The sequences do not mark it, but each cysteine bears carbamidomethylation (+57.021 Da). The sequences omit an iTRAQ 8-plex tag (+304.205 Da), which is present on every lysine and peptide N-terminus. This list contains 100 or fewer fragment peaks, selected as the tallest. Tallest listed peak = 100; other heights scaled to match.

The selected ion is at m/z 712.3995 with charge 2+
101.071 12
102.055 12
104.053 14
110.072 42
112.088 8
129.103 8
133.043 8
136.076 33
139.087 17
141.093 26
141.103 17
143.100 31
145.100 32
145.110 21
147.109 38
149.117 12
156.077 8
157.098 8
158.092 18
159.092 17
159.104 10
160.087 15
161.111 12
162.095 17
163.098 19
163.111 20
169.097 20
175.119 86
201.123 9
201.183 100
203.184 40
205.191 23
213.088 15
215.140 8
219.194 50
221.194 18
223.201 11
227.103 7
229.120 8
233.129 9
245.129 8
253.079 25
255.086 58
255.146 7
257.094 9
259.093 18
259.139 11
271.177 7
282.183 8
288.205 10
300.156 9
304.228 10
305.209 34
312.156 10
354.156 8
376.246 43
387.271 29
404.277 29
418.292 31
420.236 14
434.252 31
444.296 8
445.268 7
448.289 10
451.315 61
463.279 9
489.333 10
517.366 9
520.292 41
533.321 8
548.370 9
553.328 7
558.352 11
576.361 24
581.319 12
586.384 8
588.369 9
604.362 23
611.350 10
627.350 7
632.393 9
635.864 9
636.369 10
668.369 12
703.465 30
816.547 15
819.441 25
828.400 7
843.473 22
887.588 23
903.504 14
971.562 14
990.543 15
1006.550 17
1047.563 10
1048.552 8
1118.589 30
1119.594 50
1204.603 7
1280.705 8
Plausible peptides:
1. EFPFPDVLR (prob. 80%)
What each peak is:
102.06  immonium E
112.09  immonium R-NH3
158.09  y1-NH3
175.12  y1
271.18  y2-NH3
288.21  y2
387.27  y3
434.25  b1
553.33  a2
581.32  b2
843.47  y7
990.54  y8
1118.59  b7-H2O

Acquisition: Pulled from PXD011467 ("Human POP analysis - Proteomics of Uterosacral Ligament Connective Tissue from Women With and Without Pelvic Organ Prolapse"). Source organism: Homo sapiens. Sample conditions: material: uterosacral ligament connective tissue. Cleavage enzyme: trypsin. Instrument: Q Exactive.